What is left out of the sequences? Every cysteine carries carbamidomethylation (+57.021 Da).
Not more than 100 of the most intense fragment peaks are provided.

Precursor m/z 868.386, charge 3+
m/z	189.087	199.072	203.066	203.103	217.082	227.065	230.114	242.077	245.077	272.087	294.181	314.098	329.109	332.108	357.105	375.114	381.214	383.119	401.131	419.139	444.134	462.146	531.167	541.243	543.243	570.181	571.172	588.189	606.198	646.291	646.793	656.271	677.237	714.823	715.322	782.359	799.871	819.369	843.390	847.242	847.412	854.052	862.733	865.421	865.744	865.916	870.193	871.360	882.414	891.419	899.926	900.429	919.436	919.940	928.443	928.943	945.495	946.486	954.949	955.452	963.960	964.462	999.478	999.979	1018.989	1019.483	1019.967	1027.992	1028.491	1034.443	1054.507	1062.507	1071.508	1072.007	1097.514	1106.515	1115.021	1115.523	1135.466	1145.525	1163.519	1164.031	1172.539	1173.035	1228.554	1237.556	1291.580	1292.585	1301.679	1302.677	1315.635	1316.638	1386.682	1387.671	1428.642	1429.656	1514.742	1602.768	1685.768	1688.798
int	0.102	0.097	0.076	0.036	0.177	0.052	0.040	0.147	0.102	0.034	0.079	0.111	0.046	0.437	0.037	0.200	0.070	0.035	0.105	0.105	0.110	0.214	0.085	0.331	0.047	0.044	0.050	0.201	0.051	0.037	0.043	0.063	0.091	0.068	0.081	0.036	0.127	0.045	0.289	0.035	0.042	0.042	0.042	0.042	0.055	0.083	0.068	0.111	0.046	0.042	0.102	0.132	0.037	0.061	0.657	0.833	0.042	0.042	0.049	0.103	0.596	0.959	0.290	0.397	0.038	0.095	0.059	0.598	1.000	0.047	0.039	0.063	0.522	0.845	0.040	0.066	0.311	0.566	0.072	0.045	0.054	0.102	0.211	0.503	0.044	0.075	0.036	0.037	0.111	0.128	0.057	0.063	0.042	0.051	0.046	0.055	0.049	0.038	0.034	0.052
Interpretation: [Carbamyl]-SEDSSGAAGLSGLHRTYSQDCSFK
Posterior probability: 99%
Monoisotopic mass: 2602.1354 Da
Share of listed intensity explained: 86%
Protein match: Protein polybromo-1 (PBRM1, Q86U86)
Protein positions: 931-954
Species: Homo sapiens
Measured neutral mass: 2602.136 Da
Residues the ladder does not order: S1-E2, G12-L13, T16-Y17, S18-Q19, F23-K24
Identified fragments: 1028.491 [y19^2 13C] | 964.462 [y17^2 13C] | 1072.007 [y20^2 13C] | 928.943 [y16^2 13C] | 928.443 [y16^2] | 1027.992 [y19^2] | 963.960 [y17^2] | 1115.523 [y21^2 13C] | 1071.508 [y20^2] | 1173.035 [y22^2 13C] | 332.108 [internal EDS] | 999.979 [y18^2 13C] | 541.243 [y4] | 1115.021 [y21^2] | 999.478 [y18^2] | 843.390 [y14^2] | 462.146 [b4] | 1172.539 [y22^2] | 588.189 [b6-H2O] | 375.114 [b3] | 217.082 [internal ED-CO] | 242.077 [b2-H2O] | 900.429 [y15^2 13C] | 799.871 [y13^2] | 314.098 [internal EDS-H2O] | 871.360 [y7] | 444.134 [b4-H2O] | 419.139 [internal EDSS] | 955.452 [y17-NH3^2] | 245.077 [internal ED] | 899.926 [y15^2] | 1164.031 [y22-NH3^2] | 1019.483 [y19-NH3^2] | 677.237 [b7] | 531.167 [b5-H2O] | 715.322 [y11^2 13C] | 294.181 [y2] | 203.066 [internal DS] | 1135.466 [y9] | 381.214 [y3] | 714.823 [y11^2] | 1106.515 [y21-NH3^2] | 656.271 [y5] | 1062.507 [y20-H2O^2] | 919.940 [y16-H2O^2 13C] | 1429.656 [y11 13C] | 1163.519 [y22-H2O^2] | 227.065 [internal ED-H2O] | 606.198 [b6] | 954.949 [y17-H2O^2] | 1428.642 [y11] | 1228.554 [y23-NH3^2] | 646.793 [y10^2 13C] | 891.419 [y15-NH3^2] | 1018.989 [y19-H2O^2] | 357.105 [b3-H2O] | 646.291 [y10^2] | 1292.585 [y10 13C] | 919.436 [y16-H2O^2] | 1291.580 [y10] | 1685.768 [y14]

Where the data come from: Derived from Homo sapiens. Sample details: strain: U2OS; treatment: hydroxyurea; time: 24 h; extract: His10-SUMO-2 conjugate purification (denaturing). The digestion used trypsin. The data were collected using HCD fragmentation.